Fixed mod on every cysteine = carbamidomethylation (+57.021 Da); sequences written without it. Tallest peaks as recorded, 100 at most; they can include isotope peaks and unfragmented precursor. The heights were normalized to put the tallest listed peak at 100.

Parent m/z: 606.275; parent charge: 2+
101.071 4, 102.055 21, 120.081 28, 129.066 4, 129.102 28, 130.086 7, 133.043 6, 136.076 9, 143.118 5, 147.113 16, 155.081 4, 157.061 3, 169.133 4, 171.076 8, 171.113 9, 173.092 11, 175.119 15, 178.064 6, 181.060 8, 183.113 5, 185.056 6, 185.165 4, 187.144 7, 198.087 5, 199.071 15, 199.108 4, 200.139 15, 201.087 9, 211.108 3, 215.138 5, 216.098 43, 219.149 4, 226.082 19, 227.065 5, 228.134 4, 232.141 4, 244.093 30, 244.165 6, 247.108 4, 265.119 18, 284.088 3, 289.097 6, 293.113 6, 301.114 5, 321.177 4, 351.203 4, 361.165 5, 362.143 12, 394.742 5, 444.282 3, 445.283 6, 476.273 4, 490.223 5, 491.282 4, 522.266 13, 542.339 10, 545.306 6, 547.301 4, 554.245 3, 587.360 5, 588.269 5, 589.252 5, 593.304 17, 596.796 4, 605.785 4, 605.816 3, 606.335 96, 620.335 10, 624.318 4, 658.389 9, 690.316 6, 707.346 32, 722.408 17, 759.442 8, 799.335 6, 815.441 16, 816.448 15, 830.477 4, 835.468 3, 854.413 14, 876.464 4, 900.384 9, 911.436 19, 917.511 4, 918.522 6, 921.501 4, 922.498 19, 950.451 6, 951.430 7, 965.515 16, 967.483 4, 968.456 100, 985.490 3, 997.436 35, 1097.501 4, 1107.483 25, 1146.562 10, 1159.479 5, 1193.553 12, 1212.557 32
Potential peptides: {"NEGGFNANGGFK": "confident"}
Modifications: none
Share of listed intensity explained: 37%
Bonds covered: 9 of 11
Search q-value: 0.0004
Order not fixed by the main ion series: N8-G9, G10-F11
Marked peaks: y1 (147.11), y3 (351.20), y5 (522.27), y6 (593.30), y7 (707.35), y8 (854.41), y9 (911.44), y10 (968.46), y11 (1097.50), b2 (244.09), b3 (301.11), y1-H2O (129.10), y1-NH3 (130.09), y7-NH3 (690.32), y10-NH3 (951.43), b2-H2O (226.08), b2-NH3 (227.07), b3-NH3 (284.09), a2 (216.10), imm(E) (102.06), imm(F) (120.08)

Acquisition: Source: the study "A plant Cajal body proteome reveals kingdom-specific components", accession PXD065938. Species sampled: Nicotiana benthamiana. Digestion: trypsin. Note that fragments of known charge are reported as if singly charged.